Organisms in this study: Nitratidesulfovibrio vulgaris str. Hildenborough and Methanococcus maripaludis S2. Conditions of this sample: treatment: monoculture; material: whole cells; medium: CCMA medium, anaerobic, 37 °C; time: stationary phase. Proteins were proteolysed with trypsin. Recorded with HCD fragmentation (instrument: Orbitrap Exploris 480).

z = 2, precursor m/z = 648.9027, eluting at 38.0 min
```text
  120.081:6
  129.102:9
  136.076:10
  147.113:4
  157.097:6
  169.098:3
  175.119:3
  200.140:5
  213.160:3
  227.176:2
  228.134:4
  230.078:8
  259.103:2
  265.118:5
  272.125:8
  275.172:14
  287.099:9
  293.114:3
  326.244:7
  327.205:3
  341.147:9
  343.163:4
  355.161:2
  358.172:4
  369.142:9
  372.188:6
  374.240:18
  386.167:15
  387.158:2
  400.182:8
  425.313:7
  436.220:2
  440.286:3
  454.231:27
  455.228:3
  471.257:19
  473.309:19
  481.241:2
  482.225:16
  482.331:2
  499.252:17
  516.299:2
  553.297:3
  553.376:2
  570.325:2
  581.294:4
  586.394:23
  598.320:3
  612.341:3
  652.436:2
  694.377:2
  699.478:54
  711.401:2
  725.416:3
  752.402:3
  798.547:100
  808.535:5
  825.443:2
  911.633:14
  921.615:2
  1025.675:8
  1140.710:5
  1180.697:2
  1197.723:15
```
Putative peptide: VGDNIVLIVVGAK
Probability correct: 99%
Modified residues: none | Chemical formula: C59H105N15O17 | Monoisotopic mass: 1295.7813 Da | Precursor error: +7.4 ppm | Share of listed intensity explained: 80% | Bond coverage: 11 of 12 | From protein: Molybdopterin biosynthesis MoaE (moaE, Q6LXW1) | Position in protein: 91-103 | Observed mass: 1295.791 Da
Ions assigned:
```text
  120.081:6 unknown
  129.102:9 a2
  136.076:10 unknown
  147.113:4 y1
  157.097:6 b2
  169.098:3 unknown
  175.119:3 unknown
  200.140:5 y2-H2O
  213.160:3 internal IV
  227.176:2 internal LI
  228.134:4 internal NI
  230.078:8 internal DN
  259.103:2 unknown
  265.118:5 unknown
  272.125:8 b3
  275.172:14 y3
  287.099:9 internal GDN
  293.114:3 unknown
  326.244:7 internal IVL
  327.205:3 internal NIV
  341.147:9 unknown
  343.163:4 internal DNI
  355.161:2 unknown
  358.172:4 a4
  369.142:9 b4-NH3
  372.188:6 unknown
  374.240:18 y4
  386.167:15 b4
  387.158:2 unknown
  400.182:8 internal GDNI
  425.313:7 internal VLIV
  436.220:2 unknown
  440.286:3 internal NIVL
  454.231:27 unknown
  455.228:3 unknown
  471.257:19 a5
  473.309:19 y5
  481.241:2 b5-H2O
  482.225:16 b5-NH3
  482.331:2 unknown
  499.252:17 b5
  516.299:2 unknown
  553.297:3 unknown
  553.376:2 unknown
  570.325:2 a6
  581.294:4 b6-NH3
  586.394:23 y6
  598.320:3 b6
  612.341:3 unknown
  652.436:2 unknown
  694.377:2 b7-NH3
  699.478:54 y7
  711.401:2 b7
  725.416:3 unknown
  752.402:3 unknown
  798.547:100 y8
  808.535:5 unknown
  825.443:2 unknown
  911.633:14 y9
  921.615:2 unknown
  1025.675:8 y10
  1140.710:5 y11
  1180.697:2 y12-NH3
  1197.723:15 y12
```